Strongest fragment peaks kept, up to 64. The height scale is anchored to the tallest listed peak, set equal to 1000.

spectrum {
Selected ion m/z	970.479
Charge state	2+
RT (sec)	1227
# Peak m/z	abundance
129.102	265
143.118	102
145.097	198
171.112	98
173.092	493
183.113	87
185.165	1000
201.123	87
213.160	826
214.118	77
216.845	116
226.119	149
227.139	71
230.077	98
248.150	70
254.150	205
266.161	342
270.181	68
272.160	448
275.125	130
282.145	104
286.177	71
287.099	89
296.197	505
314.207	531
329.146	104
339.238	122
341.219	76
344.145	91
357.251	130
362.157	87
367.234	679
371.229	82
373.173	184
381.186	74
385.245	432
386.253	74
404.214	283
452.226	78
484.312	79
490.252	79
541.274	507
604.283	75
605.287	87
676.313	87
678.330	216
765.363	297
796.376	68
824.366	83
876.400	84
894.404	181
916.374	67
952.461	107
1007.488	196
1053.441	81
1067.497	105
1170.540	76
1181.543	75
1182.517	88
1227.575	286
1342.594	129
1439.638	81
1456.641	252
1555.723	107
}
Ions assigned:
* 143.118 = int(AV-CO)
* 145.097 = int(TA-CO)
* 171.112 = int(AV)
* 173.092 = int(TA)
* 183.113 = int(VT-H2O)
* 185.165 = a2
* 201.123 = int(VT)
* 213.160 = b2
* 214.118 = int(VN)
* 230.077 = int(ND)
* 254.150 = int(VTA-H2O)
* 266.161 = int(HK)
* 272.160 = int(VTA)
* 275.125 = int(HH)
* 287.099 = int(NDG)
* 296.197 = b3-H2O
* 314.207 = b3
* 329.146 = int(VND)
* 344.145 = int(SHH-H2O)
* 357.251 = a4
* 362.157 = int(SHH)
* 367.234 = b4-H2O
* 371.229 = int(VTAV)
* 381.186 = int(HKD)
* 385.245 = b4
* 404.214 = y4
* 452.226 = int(HKDA)
* 484.312 = b5
* 490.252 = int(SHHK)
* 541.274 = y5
* 605.287 = y11-H2O^2
* 678.330 = y6
* 765.363 = y7
* 876.400 = y8-H2O
* 894.404 = y8
* 1007.488 = y9
* 1170.540 = y10
* 1227.575 = y11
* 1342.594 = y12
* 1456.641 = y13
* 1555.723 = y14
Potential peptides:
* LVTAVNDGYLESHHKDAA	99%
Modified residues: none
Chemical formula: C84H130N24O29
Share of listed intensity explained: 81%
Bonds covered: 13 of 17
Source protein: 60S ribosomal protein L8 (AA0117_g6787, A0A177D7N9)
Position in protein: 218-235
Precursor neutral mass: 1938.943 Da

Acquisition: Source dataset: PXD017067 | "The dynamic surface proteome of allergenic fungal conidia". Sample conditions: organism: Alternaria alternata; material: resting conidia. The digest was prepared with trypsin. Recorded on Q Exactive.